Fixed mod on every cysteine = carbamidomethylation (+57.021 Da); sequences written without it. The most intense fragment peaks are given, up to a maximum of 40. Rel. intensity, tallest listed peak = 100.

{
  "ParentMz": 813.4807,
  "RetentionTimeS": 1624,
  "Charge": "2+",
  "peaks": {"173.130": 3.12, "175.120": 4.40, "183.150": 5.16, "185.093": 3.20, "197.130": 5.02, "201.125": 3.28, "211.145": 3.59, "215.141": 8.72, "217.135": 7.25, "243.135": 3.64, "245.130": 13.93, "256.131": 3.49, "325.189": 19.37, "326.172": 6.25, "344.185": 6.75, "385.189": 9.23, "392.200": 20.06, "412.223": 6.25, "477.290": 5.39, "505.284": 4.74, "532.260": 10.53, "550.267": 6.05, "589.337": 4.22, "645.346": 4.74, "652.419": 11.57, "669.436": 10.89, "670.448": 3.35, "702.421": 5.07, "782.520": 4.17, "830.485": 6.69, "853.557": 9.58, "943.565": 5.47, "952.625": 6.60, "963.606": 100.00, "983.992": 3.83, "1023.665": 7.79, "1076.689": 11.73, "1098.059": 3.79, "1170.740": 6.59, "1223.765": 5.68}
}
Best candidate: unassigned
Measured neutral mass: 1624.947 Da

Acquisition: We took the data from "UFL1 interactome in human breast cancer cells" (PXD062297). Source organism: Homo sapiens. Experimental condition: strain: MDA-MB-231; material: cells; genotype: stable expression of Flag-UFL1; treatment: MG132; anti-Flag pull-down of Flag-UFL1; time: 6 h MG132; extract: anti-Flag immunoprecipitate, in-gel tryptic digest. Proteins were cut into peptides with trypsin. Data were collected with HCD fragmentation on Q Exactive.